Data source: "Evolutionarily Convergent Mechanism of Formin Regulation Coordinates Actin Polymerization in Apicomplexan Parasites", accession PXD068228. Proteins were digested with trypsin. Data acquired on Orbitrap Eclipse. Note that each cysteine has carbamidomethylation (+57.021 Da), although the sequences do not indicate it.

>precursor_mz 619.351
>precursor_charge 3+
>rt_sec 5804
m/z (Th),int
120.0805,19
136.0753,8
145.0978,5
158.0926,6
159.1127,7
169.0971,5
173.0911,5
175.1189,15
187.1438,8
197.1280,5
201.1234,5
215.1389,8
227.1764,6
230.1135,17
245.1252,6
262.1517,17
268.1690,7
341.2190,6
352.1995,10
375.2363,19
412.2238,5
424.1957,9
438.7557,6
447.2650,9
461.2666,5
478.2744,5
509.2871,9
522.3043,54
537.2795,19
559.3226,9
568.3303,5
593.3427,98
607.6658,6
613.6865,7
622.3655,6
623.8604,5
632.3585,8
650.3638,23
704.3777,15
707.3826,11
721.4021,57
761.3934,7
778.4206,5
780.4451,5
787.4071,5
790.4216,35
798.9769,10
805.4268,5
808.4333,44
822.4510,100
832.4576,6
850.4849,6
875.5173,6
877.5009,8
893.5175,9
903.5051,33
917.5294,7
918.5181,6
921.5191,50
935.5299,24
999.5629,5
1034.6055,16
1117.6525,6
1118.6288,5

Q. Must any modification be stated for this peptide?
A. None to report.

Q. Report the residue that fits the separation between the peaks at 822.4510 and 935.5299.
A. The distance between the peaks is 113.0789, which fits the residue mass of leucine or isoleucine (L/I), 113.0841.

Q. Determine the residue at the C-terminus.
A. Arginine (R).

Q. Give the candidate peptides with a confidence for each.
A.
1. ATGGHLLGTLLTQAFLSR 0.99

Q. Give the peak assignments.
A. imm F = 120.0805 | a_2 = 145.0978 | y_1-NH3 = 158.0926 | b_2 = 173.0911 | y_1 = 175.1189 | internal-TL-CO = 187.1438 | internal-TL-H2O = 197.1280 | internal-LS = 201.1234 | internal-TL = 215.1389 | internal-LL = 227.1764 | b_3 = 230.1135 | y_2-NH3 = 245.1252 | y_2 = 262.1517 | y_6-H2O++ = 352.1995 | y_3 = 375.2363 | b_5 = 424.1957 | b_10++ = 461.2666 | a_6 = 509.2871 | y_4 = 522.3043 | b_6 = 537.2795 | b_12-H2O++ = 559.3226 | b_12++ = 568.3303 | y_5 = 593.3427 | a_7 = 622.3655 | b_13++ = 632.3585 | b_7 = 650.3638 | y_6-NH3 = 704.3777 | b_8 = 707.3826 | y_6 = 721.4021 | b_9-H2O = 790.4216 | y_7-NH3 = 805.4268 | b_9 = 808.4333 | y_7 = 822.4510 | b_17-H2O++ = 832.4576 | a_10 = 893.5175 | b_10-H2O = 903.5051 | y_8-H2O = 917.5294 | b_10 = 921.5191 | y_8 = 935.5299 | b_11 = 1034.6055

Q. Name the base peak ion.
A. mz=822.4510; ion=y_7; description=the last 7 residues (TQAFLSR), charge 1+

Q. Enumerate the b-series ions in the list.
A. b2, b3, b5, b6, b7, b8, b9, b10, b11, b12 and b13.